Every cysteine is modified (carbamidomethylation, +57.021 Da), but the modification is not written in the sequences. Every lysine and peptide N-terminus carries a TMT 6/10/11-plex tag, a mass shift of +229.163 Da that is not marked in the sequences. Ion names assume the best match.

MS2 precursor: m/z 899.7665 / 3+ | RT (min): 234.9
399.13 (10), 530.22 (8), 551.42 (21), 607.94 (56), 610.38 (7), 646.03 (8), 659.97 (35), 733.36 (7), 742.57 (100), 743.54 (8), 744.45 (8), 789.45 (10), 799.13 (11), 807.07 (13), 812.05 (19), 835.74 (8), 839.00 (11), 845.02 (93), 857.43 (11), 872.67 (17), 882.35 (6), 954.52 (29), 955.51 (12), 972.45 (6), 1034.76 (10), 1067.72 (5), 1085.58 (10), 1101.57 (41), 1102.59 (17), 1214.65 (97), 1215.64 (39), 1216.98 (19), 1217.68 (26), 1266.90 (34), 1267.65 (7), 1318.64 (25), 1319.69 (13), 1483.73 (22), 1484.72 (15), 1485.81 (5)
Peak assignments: 954.52 = y8, 1085.58 = y9, 799.13 = y14++, 744.45 = b5, 972.45 = b7, 1101.57 = b8, 551.42 = b8++, 807.07 = b13++, 872.67 = b14++, 1216.98 = b20++, 1266.90 = b21++, 607.94 = y10++ or b9++, 742.57 = y13++ or b12++, 857.43 = y7 or b6, 1034.76 = y18++ or b17++, 1214.65 = y10 or b9, 1483.73 = y13 or b12, 1102.59 = b8 isotope
First choice: GIDDNLDEIPDGEMPQVDHLVF
Match probability: 0.99
Molecular formula: C115[13C]4H182N27[15N]O41S
Mass error: -2.4 ppm
Matched intensity: 58%
From protein: SEC23-interacting protein (Sec23ip, A6IA18)
Observed mass: 2696.278 Da
Order not fixed by the main ion series: G1-N5, L6-D7, I9-E13, P15-L20

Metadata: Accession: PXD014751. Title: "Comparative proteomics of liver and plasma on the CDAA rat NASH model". Sample species: Rattus norvegicus. Conditions of this sample: strain: Han Wistar (RjHan:WI); time: 12 weeks on diet; diet: CDAA and CSAA animals mixed in one TMT plex. Peptides were produced with trypsin as the protease. MS/MS on Orbitrap Fusion Lumos, fragmentation by CID. The fragment scans are low resolution (about ±0.5 m/z).